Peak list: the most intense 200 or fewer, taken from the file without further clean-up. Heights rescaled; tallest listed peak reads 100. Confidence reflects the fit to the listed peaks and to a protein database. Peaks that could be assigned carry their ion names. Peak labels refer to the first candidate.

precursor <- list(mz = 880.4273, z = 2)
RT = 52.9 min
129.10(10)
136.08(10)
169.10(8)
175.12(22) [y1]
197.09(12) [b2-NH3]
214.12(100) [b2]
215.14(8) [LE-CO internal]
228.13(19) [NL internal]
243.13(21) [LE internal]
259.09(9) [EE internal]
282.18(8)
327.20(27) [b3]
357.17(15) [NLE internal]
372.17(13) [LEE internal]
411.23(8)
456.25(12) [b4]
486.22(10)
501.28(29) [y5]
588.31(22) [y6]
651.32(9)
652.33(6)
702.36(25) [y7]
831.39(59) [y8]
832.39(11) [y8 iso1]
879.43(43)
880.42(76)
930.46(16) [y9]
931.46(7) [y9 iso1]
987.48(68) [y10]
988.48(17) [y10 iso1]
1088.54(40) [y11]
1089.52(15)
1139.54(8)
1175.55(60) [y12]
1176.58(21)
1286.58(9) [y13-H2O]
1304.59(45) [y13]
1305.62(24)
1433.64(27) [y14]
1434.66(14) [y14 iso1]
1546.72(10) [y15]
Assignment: VNLEESTGVENSPTGAR - 0.99
Mods: none
Mass error: +0.9 ppm
Bond coverage: 12 of 16
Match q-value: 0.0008
Source protein: Sec1 family domain-containing protein 1 (Scfd1, Q62991)
Protein positions: 287-303
Taxon: Rattus norvegicus
Measured neutral mass: 1758.840 Da
Stretches of unproven order: V1-N2, P13-A16

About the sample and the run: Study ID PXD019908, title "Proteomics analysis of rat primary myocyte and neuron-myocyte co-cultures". Source species: Rattus norvegicus. Recorded for this sample: material: neonatal cardiomyocyte and sympathetic neuron co-culture cells; treatment: co-culture with sympathetic stellate neurons. Proteolysis was carried out with trypsin. The instrument used was Q Exactive.